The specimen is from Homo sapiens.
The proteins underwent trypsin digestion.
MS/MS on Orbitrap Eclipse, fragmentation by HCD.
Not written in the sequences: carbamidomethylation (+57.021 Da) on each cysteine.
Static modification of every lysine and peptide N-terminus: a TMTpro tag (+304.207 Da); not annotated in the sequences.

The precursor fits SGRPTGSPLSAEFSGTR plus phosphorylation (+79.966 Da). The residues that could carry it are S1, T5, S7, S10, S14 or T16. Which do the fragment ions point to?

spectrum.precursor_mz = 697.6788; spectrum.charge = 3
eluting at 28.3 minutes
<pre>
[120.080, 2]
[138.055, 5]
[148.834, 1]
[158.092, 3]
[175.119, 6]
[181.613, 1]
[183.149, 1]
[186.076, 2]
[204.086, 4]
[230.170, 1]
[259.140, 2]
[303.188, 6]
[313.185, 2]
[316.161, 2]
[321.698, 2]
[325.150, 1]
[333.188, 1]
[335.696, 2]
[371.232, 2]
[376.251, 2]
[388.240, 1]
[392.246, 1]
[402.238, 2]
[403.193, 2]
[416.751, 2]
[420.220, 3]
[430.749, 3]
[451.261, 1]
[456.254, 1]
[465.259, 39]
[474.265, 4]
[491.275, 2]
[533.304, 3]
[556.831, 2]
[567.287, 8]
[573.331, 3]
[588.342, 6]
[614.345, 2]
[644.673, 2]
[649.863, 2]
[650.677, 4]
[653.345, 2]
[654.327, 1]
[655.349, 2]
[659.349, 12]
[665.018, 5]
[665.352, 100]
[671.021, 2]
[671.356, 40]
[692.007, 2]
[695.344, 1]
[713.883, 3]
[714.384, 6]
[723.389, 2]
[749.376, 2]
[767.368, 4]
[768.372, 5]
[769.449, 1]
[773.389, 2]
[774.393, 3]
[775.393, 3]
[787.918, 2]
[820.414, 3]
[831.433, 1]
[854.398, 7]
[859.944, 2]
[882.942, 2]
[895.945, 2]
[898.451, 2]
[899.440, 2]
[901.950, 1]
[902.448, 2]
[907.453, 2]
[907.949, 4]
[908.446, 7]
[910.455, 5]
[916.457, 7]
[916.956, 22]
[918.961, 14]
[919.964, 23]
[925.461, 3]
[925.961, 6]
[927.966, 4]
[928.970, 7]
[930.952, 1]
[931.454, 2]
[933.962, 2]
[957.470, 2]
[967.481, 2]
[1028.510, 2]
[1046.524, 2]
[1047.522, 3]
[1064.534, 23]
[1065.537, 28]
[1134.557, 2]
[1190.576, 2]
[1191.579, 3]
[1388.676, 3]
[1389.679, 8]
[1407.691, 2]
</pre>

Site: S7. Peptide: SGRPTGS(+79.97)PLSAEFSGTR. It is S7, and not T5, that fits b5²⁺ at 402.238 and b6²⁺ at 430.749. Ion evidence (y8 at 854.398, y9 at 967.481 and y10 at 1064.534) fits S7, not S10. On the basis of b3²⁺ at 303.188, b5²⁺ at 402.238 and b6²⁺ at 430.749, the site that fits is S7, not S1.

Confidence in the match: near certain
Ions assigned: 465.26: b7-H3PO4²⁺ | 1065.54: y10 13C | 1064.53: y10 | 567.29: y5 | 854.40: y8 | 175.12: y1 | 303.19: b3²⁺ | 588.34: b3-NH3 | 665.02: p-H3PO4³⁺ | 767.37: y7 | 430.75: b6²⁺ | 1388.68: y14-H3PO4 | 713.88: b12-H3PO4²⁺ | 158.09: y1-NH3 | 420.22: y4 | 402.24: b5²⁺ | 967.48: y9 | 692.01: p-NH3³⁺ | 1046.52: y10-H2O | 120.08: imm(F) | 316.16: y3-NH3 | 259.14: y2-NH3 | 1190.58: y12-H3PO4 | 403.19: y4-NH3 | 333.19: y3 | 392.25: b1